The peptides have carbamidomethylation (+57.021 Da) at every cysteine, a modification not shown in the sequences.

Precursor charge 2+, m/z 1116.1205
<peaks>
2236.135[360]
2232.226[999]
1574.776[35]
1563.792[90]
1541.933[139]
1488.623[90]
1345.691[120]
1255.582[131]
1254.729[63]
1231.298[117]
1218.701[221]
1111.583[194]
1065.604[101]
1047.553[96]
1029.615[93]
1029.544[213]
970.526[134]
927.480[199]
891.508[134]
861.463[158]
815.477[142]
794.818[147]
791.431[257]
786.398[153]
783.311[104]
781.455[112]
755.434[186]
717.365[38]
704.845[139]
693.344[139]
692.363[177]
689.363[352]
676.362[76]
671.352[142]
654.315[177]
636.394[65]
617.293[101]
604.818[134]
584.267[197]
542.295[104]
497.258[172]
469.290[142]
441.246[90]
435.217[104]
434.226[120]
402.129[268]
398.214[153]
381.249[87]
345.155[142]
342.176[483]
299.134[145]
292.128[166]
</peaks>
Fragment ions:
435.217	y5
692.363	y8 +TGV
791.431	y9 +V
342.176	b3 +NIN
441.246	b4 +V
542.295	b5 +T
689.363	b6 +F
671.352	b6-H2O
Proposed peptide: NINVTFPLDILTVVTGVSGSGK
How sure: strong
Modified residues: none; Elemental formula: C100H167N25O32; Mass error: +2.5 ppm

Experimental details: The specimen is from Flavobacterium johnsoniae. Sample details: medium: CYE medium. Enzyme used for proteolysis: trypsin. The mass spectrometer used for acquisition was timsTOF Pro.